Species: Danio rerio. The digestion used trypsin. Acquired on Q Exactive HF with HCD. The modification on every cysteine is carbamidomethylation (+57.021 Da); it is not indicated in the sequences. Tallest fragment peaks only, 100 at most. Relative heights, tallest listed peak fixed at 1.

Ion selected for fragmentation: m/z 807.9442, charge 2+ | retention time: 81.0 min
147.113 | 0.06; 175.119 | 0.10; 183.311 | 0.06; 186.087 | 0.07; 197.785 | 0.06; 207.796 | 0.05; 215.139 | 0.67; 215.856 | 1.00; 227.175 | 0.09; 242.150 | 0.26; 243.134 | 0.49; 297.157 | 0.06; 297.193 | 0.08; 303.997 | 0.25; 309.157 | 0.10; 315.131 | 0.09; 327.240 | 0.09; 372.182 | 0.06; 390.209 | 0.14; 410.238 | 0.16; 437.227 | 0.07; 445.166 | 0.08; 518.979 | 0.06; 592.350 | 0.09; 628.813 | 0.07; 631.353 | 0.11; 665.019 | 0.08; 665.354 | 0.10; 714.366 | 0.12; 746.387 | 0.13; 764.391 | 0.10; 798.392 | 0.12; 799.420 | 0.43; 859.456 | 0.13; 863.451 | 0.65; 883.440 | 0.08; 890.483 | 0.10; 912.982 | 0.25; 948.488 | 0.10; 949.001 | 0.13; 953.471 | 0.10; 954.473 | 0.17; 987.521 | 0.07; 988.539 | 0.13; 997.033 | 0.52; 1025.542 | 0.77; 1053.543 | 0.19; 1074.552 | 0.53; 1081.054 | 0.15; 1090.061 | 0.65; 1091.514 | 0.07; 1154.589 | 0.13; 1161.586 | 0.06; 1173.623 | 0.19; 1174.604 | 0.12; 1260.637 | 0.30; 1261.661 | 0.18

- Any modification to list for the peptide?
  No modification to report.

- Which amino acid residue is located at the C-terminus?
  Arginine, i.e. R.

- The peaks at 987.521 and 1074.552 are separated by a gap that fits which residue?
  The gap equals 87.031 and corresponds to serine (S), which has a residue mass of 87.032.

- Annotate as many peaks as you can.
  175.119 = y1; 242.150 = b3; 390.209 = y3; 631.353 = y5; 859.456 = y7; 987.521 = y8; 1074.552 = y9; 1173.623 = y10

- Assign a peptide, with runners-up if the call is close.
  AGLLSVSQLDQISQR (0.99)

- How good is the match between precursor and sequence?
  Since the calculated m/z is 807.9441, the error works out to +0.1 ppm.

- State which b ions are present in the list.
  b3.

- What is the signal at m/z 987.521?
  m/z 987.521 is labelled y8, which refers to the last 8 residues (QLDQISQR), charge 1+.